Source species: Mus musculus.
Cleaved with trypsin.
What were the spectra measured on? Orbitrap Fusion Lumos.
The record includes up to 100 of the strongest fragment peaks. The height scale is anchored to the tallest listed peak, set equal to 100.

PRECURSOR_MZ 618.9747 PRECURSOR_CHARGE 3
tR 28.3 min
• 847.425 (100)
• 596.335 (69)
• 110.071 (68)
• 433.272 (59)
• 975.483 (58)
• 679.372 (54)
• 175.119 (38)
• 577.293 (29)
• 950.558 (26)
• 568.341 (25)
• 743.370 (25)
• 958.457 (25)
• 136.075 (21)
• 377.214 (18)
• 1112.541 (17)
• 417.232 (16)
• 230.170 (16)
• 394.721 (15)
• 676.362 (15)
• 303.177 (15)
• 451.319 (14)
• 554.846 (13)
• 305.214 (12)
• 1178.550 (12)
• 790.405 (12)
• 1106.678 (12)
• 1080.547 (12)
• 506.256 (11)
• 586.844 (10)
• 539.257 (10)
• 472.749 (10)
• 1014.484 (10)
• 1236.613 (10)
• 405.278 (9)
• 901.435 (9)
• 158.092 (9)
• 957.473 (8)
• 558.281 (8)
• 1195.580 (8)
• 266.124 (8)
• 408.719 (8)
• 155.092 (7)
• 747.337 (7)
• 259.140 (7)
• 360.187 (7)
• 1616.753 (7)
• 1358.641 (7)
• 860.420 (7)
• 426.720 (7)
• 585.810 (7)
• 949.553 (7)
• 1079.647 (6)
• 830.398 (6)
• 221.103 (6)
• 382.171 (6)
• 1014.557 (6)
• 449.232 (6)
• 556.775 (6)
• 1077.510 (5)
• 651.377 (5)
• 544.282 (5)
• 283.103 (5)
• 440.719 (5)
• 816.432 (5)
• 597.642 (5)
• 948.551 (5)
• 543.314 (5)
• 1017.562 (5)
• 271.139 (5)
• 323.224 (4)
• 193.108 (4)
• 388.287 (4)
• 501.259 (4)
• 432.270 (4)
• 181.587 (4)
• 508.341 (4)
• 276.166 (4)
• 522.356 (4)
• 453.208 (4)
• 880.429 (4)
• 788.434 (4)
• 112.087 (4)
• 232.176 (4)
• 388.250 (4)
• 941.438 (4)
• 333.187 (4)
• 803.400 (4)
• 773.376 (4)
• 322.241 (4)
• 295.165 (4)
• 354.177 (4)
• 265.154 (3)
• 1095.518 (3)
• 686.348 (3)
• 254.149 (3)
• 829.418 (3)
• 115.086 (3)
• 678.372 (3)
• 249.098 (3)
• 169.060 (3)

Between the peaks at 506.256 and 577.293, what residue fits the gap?
Between the peaks lies a gap of 71.037, matching alanine (A), for which the residue mass is 71.037.

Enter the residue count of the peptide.
Residues: 13.

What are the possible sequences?
[TMTpro]-QYM[Oxidation]HQGNVAETTR (prob. 99%)

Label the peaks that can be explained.
110.071 [immonium H]; 112.087 [immonium R-17]; 136.075 [immonium Y]; 158.092 [y1-17]; 175.119 [y1]; 259.140 [y2-17]; 266.124 [internal HQ]; 271.139 [internal GNV]; 276.166 [y2]; 305.214 [cleaved tag]; 360.187 [y3-17]; 377.214 [y3]; 405.278 [a1]; 433.272 [b1]; 440.719 [b4^2+]; 506.256 [y4]; 556.775 [y10^2+]; 568.341 [a2]; 577.293 [y5]; 596.335 [b2]; 597.642 [prec-64^3+]; 676.362 [y6]; 679.372 [b3-64]; 743.370 [b3]; 773.376 [y7-17]; 790.405 [y7]; 816.432 [b4-64]; 829.418 [y8-18]; 830.398 [y8-17]; 847.425 [y8]; 880.429 [b4]; 957.473 [y9-18]; 958.457 [y9-17]; 975.483 [y9]; 1095.518 [y10-17]; 1112.541 [y10]; 1195.580 [y11-64]; 1358.641 [y12-64]

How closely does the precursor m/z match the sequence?
The calculated m/z comes out at 618.9744, for an error of +0.4 ppm.

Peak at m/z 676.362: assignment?
Peak m/z 676.362 -> y6: the last 6 residues (VAETTR), charge 1+.

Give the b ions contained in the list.
b1, b2, b3 and b4.

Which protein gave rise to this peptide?
Coiled-coil and C2 domain-containing protein 1B (Cc2d1b, Q8BRN9), residues 630 to 642.